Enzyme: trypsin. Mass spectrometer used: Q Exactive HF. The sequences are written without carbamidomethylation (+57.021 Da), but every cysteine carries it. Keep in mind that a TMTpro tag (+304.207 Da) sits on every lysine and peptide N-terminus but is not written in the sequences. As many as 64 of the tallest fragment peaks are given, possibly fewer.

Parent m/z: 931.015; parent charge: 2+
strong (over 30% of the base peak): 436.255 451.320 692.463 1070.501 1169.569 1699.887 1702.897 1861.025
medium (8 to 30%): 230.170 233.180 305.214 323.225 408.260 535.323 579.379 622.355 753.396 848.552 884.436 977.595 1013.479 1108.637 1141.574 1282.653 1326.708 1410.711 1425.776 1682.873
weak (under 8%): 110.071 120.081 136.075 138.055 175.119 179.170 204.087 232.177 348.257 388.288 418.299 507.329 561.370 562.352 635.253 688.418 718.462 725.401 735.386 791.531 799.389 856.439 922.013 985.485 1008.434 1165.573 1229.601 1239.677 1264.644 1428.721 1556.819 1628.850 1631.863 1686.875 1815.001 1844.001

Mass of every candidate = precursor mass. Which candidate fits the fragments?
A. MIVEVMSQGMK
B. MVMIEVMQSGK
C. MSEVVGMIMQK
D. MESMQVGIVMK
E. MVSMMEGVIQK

The answer is E. Matching b and y ions: 4 for A, 6 for B, 6 for C, 4 for D and 20 for E.

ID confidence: high
Explained peaks: 1861.025: parent+, 1169.569: b(8)+, 436.255: b(1)+, 1070.501: b(7)+, 451.320: y(1)+, 692.463: y(3)+, 1282.653: b(9)+, 579.379: y(2)+, 535.323: b(2)+, 1013.479: b(6)+, 848.552: y(5)+, 753.396: b(4)+, 884.436: b(5)+, 622.355: b(3)+, 305.214: tag ion, 1326.708: y(9)+, 1141.574: a(8)+, 1410.711: b(10)+, 1108.637: y(7)+, 977.595: y(6)+, 1425.776: y(10)+, 408.260: a(1)+, 562.352: y(2)-NH3+, 1239.677: y(8)+, 791.531: y(4)+, 725.401: a(4)+, 507.329: a(2)+, 735.386: b(4)-H2O+, 922.013: parent-H2O++, 856.439: a(5)+, 985.485: a(6)+, 1264.644: b(9)-H2O+, 561.370: y(2)-H2O+